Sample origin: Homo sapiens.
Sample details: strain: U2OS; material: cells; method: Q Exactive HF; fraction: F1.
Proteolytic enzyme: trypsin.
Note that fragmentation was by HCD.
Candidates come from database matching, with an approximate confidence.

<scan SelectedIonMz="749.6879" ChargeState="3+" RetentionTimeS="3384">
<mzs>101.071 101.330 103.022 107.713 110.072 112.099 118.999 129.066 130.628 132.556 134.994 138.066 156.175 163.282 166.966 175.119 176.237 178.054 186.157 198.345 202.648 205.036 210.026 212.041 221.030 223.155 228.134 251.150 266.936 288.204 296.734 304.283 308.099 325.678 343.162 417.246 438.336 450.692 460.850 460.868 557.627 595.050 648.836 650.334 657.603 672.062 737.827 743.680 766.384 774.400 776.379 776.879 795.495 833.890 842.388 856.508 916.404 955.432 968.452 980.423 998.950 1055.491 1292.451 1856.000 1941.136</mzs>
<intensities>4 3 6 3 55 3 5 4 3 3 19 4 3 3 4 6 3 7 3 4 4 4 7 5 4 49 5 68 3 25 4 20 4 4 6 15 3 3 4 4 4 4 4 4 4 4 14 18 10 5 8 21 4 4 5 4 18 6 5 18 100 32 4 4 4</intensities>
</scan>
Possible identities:
- HLSNEDMFREVDEIDEIR	99%
Calculated mass: 2246.0274 Da | Error: +6.5 ppm | Protein: Transcription elongation factor A protein-like 9 (TCEAL9, Q9UHQ7) | Residues: 64-81 | Organism: Homo sapiens | Residues whose order the peaks leave open: N4-E5, M7-D12, E13-D15
Peak identities: 110.072 (imm. H); 175.119 (y1); 223.155 (a2); 251.150 (b2); 288.204 (y2); 417.246 (y3); 743.680 (p-18^3); 774.400 (y6); 776.379 (y12^2); 833.890 (y13^2); 955.432 (y15^2); 980.423 (b16^2); 998.950 (y16^2); 1055.491 (y17^2)